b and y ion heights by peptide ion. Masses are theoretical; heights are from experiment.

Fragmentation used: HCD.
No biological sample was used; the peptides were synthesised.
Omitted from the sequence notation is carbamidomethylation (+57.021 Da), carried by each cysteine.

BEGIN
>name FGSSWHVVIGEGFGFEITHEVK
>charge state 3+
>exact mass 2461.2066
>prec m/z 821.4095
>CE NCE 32
mass	Relative	label
147.113	476	y(1)
205.097	539	b(2)
246.181	373	y(2)
292.129	79	b(3)
307.169	22	y(5)^2
351.653	43	b(6)^2
363.711	39	y(6)^2
375.224	212	y(3)
379.161	33	b(4)
401.188	95	b(7)^2
428.232	73	y(7)^2
450.722	54	b(8)^2
501.766	223	y(8)^2
507.264	19	b(9)^2
512.283	577	y(4)
530.277	322	y(9)^2
535.775	41	b(10)^2
565.241	27	b(5)
600.296	42	b(11)^2
603.811	190	y(10)^2
613.330	932	y(5)
628.807	104	b(12)^2
632.322	159	y(11)^2
696.843	44	y(12)^2
702.299	485	b(6)
725.354	174	y(13)^2
726.414	690	y(6)
730.852	81	b(14)^2
781.896	87	y(14)^2
801.368	852	b(7)
804.386	44	b(15)^2
831.430	41	y(15)^2
855.457	810	y(7)
880.965	26	y(16)^2
900.436	852	b(8)
949.494	78	y(17)^2
1002.525	393	y(8)
1013.520	549	b(9)
1042.534	82	y(18)^2
1059.547	1000	y(9)
1070.542	182	b(10)
1109.024	47	b(20)^2
1158.076	39	y(21)^2
1158.558	48	b(21)^2
1199.584	155	b(11)
1206.615	125	y(10)
1256.606	400	b(12)
1263.637	264	y(11)
1392.679	44	y(12)
1403.674	92	b(13)
1449.701	229	y(13)
1460.696	112	b(14)
1562.785	59	y(14)
1661.853	50	y(15)
1760.922	21	y(16)
END

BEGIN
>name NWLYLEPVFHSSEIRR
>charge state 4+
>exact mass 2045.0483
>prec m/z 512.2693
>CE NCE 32
mass	Relative	label
175.119	81	y(1)
222.656	66	y(3)^2
295.495	13	y(7)^3
301.130	159	b(2)
344.518	22	y(8)^3
374.209	36	y(6)^2
409.891	217	y(10)^3
414.214	151	b(3)
442.738	101	y(7)^2
444.304	27	y(3)
516.273	255	y(8)^2
544.955	24	y(13)^3
565.807	71	y(9)^2
577.277	23	b(4)
614.333	1000	y(10)^2
660.379	14	y(5)
678.855	397	y(11)^2
690.361	15	b(5)
735.397	526	y(12)^2
747.411	18	y(6)
816.928	177	y(13)^2
819.404	11	b(6)
884.470	11	y(7)
1031.538	12	y(8)
END

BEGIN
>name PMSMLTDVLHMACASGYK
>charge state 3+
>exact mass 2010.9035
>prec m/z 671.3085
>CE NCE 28
mass	Relative	label
147.113	52	y(1)
229.101	232	b(2)
310.176	21	y(2)
316.133	107	b(3)
367.198	29	y(3)
447.173	40	b(4)
454.230	30	y(4)
512.721	150	y(9)^2
525.267	19	y(5)
560.257	37	b(5)
563.275	88	b(10)^2
569.263	32	y(10)^2
618.797	69	y(11)^2
628.795	20	b(11)^2
661.305	13	b(6)
664.314	19	b(12)^2
676.310	48	y(12)^2
685.297	61	y(6)
726.834	159	y(13)^2
756.334	139	y(7)
776.332	62	b(7)
783.376	198	y(14)^2
848.896	153	y(15)^2
875.400	34	b(8)
887.375	209	y(8)
892.412	1000	y(16)^2
957.933	293	y(17)^2
988.484	25	b(9)
1024.434	178	y(9)
1137.518	66	y(10)
1236.586	20	y(11)
1351.613	21	y(12)
END

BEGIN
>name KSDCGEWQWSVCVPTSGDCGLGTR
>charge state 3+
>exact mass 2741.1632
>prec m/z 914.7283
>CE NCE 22
mass	Relative	label
560.756	608	y(11)^2
589.240	29	b(9)^2
610.290	95	y(12)^2
632.756	29	b(10)^2
682.290	24	b(11)^2
690.306	30	y(13)^2
739.840	31	y(14)^2
762.306	204	b(12)^2
811.840	351	b(13)^2
835.373	89	y(8)
876.396	22	y(16)^2
922.405	31	y(9)
991.394	99	b(8)
1023.452	31	y(10)
1120.505	1000	y(11)
1177.473	21	b(9)
1219.574	77	y(12)
1363.574	73	b(11)
1379.604	97	y(13)
1622.673	107	b(13)
END

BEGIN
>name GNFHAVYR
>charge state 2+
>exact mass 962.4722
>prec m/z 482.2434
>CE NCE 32
mass	Relative	label
172.072	256	b(2)
175.119	223	y(1)
319.140	21	b(3)
323.177	651	y(5)^2
338.182	124	y(2)
396.711	234	y(6)^2
437.251	250	y(3)
453.733	79	y(7)^2
456.199	102	b(4)
508.288	1000	y(4)
527.236	70	b(5)
626.305	37	b(6)
645.347	567	y(5)
789.368	17	b(7)
792.415	166	y(6)
END

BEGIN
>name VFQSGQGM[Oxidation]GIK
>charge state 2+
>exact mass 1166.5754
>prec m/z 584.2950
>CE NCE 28
mass	Relative	label
147.113	148	y(1)
247.144	431	b(2)
260.197	17	y(2)
317.218	100	y(3)
353.681	21	y(7)^2
375.203	198	b(3)
461.227	252	y(9)^2
462.235	58	b(4)
464.254	31	y(4)
519.256	9	b(5)
521.275	199	y(5)
534.761	252	y(10)^2
649.334	66	y(6)
706.355	377	y(7)
793.387	1000	y(8)
851.372	13	b(8)
908.393	9	b(9)
921.446	663	y(9)
1021.477	16	b(10)
1068.514	83	y(10)
END

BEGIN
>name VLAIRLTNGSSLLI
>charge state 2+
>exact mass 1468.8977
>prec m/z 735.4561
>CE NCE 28
mass	Relative	label
132.102	80	y(1)
213.160	173	b(2)
245.186	405	y(2)
284.197	197	b(3)
556.825	293	b(11)^2
1112.642	300	b(11)
1225.726	1000	b(12)
END

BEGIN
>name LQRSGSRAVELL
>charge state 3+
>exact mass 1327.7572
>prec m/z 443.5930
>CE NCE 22
mass	Relative	label
132.102	191	y(1)
242.150	1	b(2)
245.186	34	y(2)
374.229	2	y(3)
393.222	2	b(7)^2
398.251	1	b(3)
428.741	2	b(8)^2
478.275	24	b(9)^2
542.797	577	b(10)^2
544.315	4	y(10)^2
599.339	1000	b(11)^2
608.344	10	y(11)^2
END